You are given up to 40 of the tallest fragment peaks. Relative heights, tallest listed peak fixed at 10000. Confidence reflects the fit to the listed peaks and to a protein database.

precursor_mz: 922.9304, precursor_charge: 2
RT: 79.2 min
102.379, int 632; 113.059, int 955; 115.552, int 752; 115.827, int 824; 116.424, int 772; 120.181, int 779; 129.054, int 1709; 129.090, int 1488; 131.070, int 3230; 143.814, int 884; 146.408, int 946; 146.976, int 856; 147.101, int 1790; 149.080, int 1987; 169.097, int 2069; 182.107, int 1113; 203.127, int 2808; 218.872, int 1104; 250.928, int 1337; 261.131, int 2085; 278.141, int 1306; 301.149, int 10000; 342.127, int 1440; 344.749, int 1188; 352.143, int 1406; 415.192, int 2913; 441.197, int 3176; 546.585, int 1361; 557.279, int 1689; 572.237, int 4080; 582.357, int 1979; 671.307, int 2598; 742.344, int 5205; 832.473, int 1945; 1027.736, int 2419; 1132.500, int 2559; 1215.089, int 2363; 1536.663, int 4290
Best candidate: DPEVMVAFQDVAQNPAN (0.99)
Error: +2.8 ppm
Matched intensity: 40%
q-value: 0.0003
Observed mass: 1843.846 Da
Fragment matches: y3 at 301.15, b3 at 342.13, y4 at 415.19, b4 at 441.20, b5 at 572.24, b6 at 671.31, b7 at 742.34, b10 at 1132.50

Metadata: The sample is from Bos taurus. The peptides were not produced by a protease digestion step.